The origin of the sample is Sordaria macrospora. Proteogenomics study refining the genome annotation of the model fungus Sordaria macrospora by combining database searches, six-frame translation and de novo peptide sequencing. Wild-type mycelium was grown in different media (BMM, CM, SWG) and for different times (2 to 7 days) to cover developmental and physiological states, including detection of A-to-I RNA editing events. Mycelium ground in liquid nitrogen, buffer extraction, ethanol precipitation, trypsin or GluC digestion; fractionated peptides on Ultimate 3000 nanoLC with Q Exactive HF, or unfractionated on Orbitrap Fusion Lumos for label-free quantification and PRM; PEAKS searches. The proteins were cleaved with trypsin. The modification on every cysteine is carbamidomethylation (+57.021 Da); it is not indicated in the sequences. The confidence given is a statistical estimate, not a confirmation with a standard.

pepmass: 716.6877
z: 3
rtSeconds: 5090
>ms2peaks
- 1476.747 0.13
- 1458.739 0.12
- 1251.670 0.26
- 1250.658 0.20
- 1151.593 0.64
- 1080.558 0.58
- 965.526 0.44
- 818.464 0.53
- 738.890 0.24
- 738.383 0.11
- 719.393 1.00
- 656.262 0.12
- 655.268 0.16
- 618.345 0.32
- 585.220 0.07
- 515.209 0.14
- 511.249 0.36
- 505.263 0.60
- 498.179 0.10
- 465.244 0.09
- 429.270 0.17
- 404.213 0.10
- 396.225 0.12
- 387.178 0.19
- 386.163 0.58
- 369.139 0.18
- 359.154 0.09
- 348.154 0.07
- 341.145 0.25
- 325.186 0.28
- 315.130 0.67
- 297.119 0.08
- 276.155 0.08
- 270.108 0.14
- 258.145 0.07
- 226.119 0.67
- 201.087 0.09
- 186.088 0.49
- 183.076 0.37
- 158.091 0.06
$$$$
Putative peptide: [Acetyl]-SANAESAPQVADFVTLTQEK (prob. 0.99)
Modifications: acetylation on the N-terminus | Molecular formula: C92H146N24O35 | Calculated mass: 2147.0382 Da | Intensity explained: 90% | Backbone bonds with an ion: 15 of 19 | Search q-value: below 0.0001 | Protein: adenine phosphoribosyltransferase (SMACR_04987, A0A8S8ZF45) | Residues: 2-21 | Precursor neutral mass: 2147.041 Da | Order not fixed by the main ion series: S1-A2, S6-A7, P8-Q9, E19-K20
Annotation: 719.39 y6 | 226.12 internal PQ | 315.13 b3 | 1151.59 y10 | 505.26 y4 | 386.16 b4 | 1080.56 y9 | 818.46 y7 | 186.09 internal AN | 965.53 y8 | 183.08 b2-H2O | 511.25 internal PQVAD | 618.35 y5 | 325.19 internal PQV | 1251.67 y11 M+1 | 341.15 internal TQE-H2O | 1250.66 y11 | 369.14 b4-NH3 | 655.27 b7-H2O | 515.21 b5 | 396.23 internal APQV | 1458.74 y13-NH3 | 738.38 y13++ | 404.21 y3 | 498.18 b5-NH3 | 201.09 b2 | 359.15 internal TQE | 276.16 y2 | 297.12 b3-H2O | 258.15 y2-H2O | 585.22 b6-NH3 | 158.09 internal AN-CO